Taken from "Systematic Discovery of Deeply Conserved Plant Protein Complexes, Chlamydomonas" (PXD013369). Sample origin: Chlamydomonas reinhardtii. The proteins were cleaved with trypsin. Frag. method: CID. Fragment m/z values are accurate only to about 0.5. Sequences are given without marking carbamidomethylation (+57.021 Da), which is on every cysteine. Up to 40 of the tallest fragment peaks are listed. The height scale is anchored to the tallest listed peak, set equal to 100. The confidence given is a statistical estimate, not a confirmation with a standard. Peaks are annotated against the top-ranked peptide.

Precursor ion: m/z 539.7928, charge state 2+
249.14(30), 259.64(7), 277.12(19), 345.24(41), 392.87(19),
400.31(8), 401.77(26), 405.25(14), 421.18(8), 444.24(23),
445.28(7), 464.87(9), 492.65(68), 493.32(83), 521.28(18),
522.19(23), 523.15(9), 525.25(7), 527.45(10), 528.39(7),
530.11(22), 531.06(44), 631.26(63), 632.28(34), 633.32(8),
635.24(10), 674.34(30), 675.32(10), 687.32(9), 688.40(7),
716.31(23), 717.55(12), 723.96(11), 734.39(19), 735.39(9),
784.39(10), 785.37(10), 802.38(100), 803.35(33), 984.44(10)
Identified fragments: 345.24: y(3), 444.24: y(4), 674.34: y(6), 802.38: y(7), 401.77: y(7)^2, 277.12: b(2), 405.25: b(3), 635.24: b(5), 734.39: b(6), 784.39: y(7)-18, 785.37: y(7)-17, 392.87: y(7)-18^2, 716.31: b(6)-18, 249.14: a(2), 531.06: precursor-18^2, 445.28: y(4)+i, 675.32: y(6)+i, 735.39: b(6)+i, 803.35: y(7)+i
Best match: YIQETVPTK
Confidence: 0.99
PTMs: none
Calculated monoisotopic mass: 1077.5706 Da
Error: +0.4 ppm
Intensity explained: 52%
Backbone bonds with an ion: 4 of 8
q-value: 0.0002
Source protein: Uncharacterized protein (CHLRE_03g193150v5, A8IWG9)
Position in protein: 50-58
Taxon: Chlamydomonas reinhardtii
Precursor neutral mass: 1077.571 Da